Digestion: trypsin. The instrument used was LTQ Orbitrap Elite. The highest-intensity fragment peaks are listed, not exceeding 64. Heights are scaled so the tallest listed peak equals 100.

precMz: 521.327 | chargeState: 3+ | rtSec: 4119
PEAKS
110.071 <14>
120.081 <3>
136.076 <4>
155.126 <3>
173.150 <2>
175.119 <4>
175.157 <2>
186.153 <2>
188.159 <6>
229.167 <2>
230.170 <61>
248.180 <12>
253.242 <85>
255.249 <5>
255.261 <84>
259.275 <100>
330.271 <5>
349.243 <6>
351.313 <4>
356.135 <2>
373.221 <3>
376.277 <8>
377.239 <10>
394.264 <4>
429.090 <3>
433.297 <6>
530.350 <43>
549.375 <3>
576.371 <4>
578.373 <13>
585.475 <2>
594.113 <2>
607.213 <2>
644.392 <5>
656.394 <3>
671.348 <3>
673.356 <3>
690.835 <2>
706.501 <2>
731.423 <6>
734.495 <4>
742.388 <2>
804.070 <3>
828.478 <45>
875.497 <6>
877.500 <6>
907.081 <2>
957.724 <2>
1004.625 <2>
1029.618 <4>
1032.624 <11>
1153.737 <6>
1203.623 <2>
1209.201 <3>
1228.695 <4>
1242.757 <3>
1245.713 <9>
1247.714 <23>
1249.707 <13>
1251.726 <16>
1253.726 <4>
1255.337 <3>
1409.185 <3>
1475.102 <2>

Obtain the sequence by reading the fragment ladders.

Charge 3+ and m/z 521.327 put the neutral mass of the precursor at 1560.959 Da.

The y series goes from the C-terminus, and its starting value is water plus a proton (19.018):
y1 376.277: +357.259 = K(+229.16)
y2 433.297: +57.020 = G
y3 530.350: +97.053 = P
y4 644.392: +114.042 = N
y5 731.423: +87.031 = S
y6 828.478: +97.055 = P
From the final y ion to the full peptide (MH+): 733.49 = maybe F + K(+229.16), after taking off the terminal +229.16; order not shown

With a proton (1.007) as the starting point, the b ladder from the N-terminus reads:
b1 377.239: +376.232 = F with the terminal +229.16
b2 734.495: +357.256 = K(+229.16)
b(n) 1032.624: +298.129 = a gap, left open
MH+ minus water minus the last b ion: 511.33 = a gap, left open

It matches (tmt)-FK(tmt)PSNPGK(tmt), which is 1560.960 Da by calculation.

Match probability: 99%
Annotation:
m/z 376.277: y1
m/z 433.297: y2
m/z 530.350: y3
m/z 644.392: y4
m/z 731.423: y5
m/z 828.478: y6
m/z 377.239: b1
m/z 734.495: b2
m/z 1032.624: b5
m/z 349.243: a1
m/z 706.501: a2
m/z 1004.625: a5
m/z 656.394: internal K(tmt)PSN
m/z 120.081: Imm-F
m/z 230.170: intact tag